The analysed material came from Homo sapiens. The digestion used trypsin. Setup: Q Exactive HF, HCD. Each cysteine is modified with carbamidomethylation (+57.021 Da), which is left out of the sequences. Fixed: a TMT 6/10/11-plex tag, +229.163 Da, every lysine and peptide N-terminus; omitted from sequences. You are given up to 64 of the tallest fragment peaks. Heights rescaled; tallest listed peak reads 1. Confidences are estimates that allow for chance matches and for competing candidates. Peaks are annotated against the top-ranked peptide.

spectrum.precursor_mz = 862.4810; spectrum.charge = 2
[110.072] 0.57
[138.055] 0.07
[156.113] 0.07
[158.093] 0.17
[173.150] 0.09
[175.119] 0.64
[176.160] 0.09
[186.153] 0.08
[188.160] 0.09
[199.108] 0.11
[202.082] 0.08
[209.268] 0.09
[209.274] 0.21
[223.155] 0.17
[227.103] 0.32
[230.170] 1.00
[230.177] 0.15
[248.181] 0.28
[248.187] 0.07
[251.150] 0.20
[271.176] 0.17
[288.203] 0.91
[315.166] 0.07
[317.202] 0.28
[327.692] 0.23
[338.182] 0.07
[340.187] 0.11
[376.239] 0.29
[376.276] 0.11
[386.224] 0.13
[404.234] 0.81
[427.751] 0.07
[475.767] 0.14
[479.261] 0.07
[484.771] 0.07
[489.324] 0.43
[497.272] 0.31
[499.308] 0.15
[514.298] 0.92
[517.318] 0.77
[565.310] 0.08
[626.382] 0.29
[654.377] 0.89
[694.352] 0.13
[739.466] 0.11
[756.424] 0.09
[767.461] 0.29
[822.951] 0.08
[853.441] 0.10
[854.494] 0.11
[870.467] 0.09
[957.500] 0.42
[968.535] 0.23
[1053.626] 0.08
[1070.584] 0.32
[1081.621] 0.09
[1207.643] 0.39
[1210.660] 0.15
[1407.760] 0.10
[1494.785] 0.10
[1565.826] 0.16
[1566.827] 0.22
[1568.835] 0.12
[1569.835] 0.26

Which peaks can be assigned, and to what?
[(230.170, "intact tag"), (514.298, "y4"), (288.203, "y2"), (654.377, "b4"), (404.234, "b2"), (517.318, "b3"), (175.119, "y1"), (110.072, "imm H"), (489.324, "a3"), (957.500, "y8"), (1207.643, "y10"), (227.103, "int. EP"), (1070.584, "y9"), (497.272, "y4-NH3"), (376.239, "a2"), (626.382, "a4"), (767.461, "b5"), (317.202, "b1"), (968.535, "b7"), (251.150, "int. IH"), (158.093, "y1-NH3"), (223.155, "int. IH-CO"), (271.176, "y2-NH3"), (499.308, "b3-H2O"), (1210.660, "b9"), (475.767, "b7-H2O++"), (386.224, "b2-H2O"), (199.108, "int. EP-CO"), (340.187, "int. LEP"), (854.494, "b6"), (739.466, "a5"), (1407.760, "y12"), (853.441, "y7-NH3"), (1081.621, "b8"), (756.424, "y6"), (870.467, "y7"), (1053.626, "a8"), (202.082, "int. SN"), (484.771, "b7++"), (315.166, "int. ISN"), (427.751, "b6++"), (338.182, "int. SIH")]

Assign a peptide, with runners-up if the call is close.
SSIHISNLEPELR (confidence 0.99)

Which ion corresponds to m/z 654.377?
m/z 654.377 is due to b4, that is, the first 4 residues (SSIH), charge 1+.